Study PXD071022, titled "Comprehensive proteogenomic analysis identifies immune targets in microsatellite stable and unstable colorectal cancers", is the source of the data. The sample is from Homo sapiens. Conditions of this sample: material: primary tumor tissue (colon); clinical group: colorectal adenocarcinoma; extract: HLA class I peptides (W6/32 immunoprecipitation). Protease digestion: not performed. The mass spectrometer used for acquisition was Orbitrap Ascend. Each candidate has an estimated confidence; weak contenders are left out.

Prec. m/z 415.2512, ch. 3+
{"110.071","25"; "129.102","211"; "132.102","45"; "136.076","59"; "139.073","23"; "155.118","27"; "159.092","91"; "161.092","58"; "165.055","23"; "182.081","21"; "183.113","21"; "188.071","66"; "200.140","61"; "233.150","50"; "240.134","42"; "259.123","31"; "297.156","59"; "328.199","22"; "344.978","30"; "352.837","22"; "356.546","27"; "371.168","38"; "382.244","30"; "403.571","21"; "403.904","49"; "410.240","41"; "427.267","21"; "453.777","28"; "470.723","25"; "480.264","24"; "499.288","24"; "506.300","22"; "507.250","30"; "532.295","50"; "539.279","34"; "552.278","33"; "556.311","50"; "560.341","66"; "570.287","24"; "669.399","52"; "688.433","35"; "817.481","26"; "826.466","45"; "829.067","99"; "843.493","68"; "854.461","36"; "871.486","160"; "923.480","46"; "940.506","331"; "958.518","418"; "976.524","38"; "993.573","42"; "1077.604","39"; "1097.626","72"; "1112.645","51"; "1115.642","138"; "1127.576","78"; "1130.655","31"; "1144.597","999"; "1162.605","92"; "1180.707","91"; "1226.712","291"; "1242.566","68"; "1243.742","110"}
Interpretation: KANLEKAKQTL (very high)
Calculated mass: 1242.7296 Da
Explained intensity: 18%
Bonds covered: 7 of 10
From protein: Myosin-9 (MYH9, P35579)
Residues: 1212-1222
Neutral mass: 1242.732 Da
Order taken from the database: N3-L4, A7-Q9
Peak labels:
{"110.071","25" (none); "129.102","211" (none); "132.102","45" (y1); "136.076","59" (none); "139.073","23" (none); "155.118","27" (none); "159.092","91" (none); "161.092","58" (none); "165.055","23" (none); "182.081","21" (none); "183.113","21" (b2-NH3); "188.071","66" (none); "200.140","61" (b2); "233.150","50" (y2); "240.134","42" (none); "259.123","31" (none); "297.156","59" (b3-NH3); "328.199","22" (none); "344.978","30" (none); "352.837","22" (none); "356.546","27" (none); "371.168","38" (none); "382.244","30" (none); "403.571","21" (none); "403.904","49" (none); "410.240","41" (b4-NH3); "427.267","21" (b4); "453.777","28" (none); "470.723","25" (none); "480.264","24" (none); "499.288","24" (none); "506.300","22" (b9^2); "507.250","30" (none); "532.295","50" (none); "539.279","34" (b5-NH3); "552.278","33" (none); "556.311","50" (b5); "560.341","66" (y5); "570.287","24" (none); "669.399","52" (none); "688.433","35" (y6); "817.481","26" (y7); "826.466","45" (none); "829.067","99" (none); "843.493","68" (none); "854.461","36" (none); "871.486","160" (none); "923.480","46" (none); "940.506","331" (none); "958.518","418" (none); "976.524","38" (none); "993.573","42" (none); "1077.604","39" (none); "1097.626","72" (y10-H2O); "1112.645","51" (b10); "1115.642","138" (y10); "1127.576","78" (none); "1130.655","31" (none); "1144.597","999" (none); "1162.605","92" (none); "1180.707","91" (none); "1226.712","291" (none); "1242.566","68" (none); "1243.742","110" (precursor)}